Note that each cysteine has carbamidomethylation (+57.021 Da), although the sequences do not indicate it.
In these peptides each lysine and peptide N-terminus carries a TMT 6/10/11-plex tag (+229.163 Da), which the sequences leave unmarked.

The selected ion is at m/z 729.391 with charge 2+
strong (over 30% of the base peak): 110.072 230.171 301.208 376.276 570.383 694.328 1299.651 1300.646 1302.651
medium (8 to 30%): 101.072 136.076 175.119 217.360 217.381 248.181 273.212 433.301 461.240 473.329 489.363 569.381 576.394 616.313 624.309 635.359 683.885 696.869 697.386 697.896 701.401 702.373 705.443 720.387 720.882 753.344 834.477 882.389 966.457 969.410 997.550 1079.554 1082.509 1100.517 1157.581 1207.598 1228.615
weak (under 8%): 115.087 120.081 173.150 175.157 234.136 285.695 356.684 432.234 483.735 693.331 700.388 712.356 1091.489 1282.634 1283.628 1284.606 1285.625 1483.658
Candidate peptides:
  ACYEESLK: near certain
Mods: only the fixed ones
Chemical formula: C58[13C]8H106N12[15N]2O20S
Intensity explained: 40%
Protein: Nuclear receptor co-repressor 2 (Ncor2, A0A0G2JU91)
Location: 1512-1519
Order taken from the database: none
Marked peaks:
230.17,intact tag
376.28,y1
301.21,b1
720.88,precursor-NH3++
576.39,y3
882.39,b5
720.39,precursor-H2O++
1157.58,y7
273.21,a1
1082.51,b7
753.34,b4
705.44,y4
969.41,b6
136.08,immonium Y
461.24,b2
834.48,y5
997.55,y6
489.36,y2
624.31,b3

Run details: Sample species: Rattus norvegicus. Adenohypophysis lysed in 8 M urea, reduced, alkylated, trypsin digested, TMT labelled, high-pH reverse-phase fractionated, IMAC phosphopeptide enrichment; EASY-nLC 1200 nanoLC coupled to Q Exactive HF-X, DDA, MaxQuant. Sample conditions: material: adenohypophysis; multiplexed conditions: negative control and GnRH (gonadorelin) treated. The sample was digested using trypsin. Fragmentation method: HCD.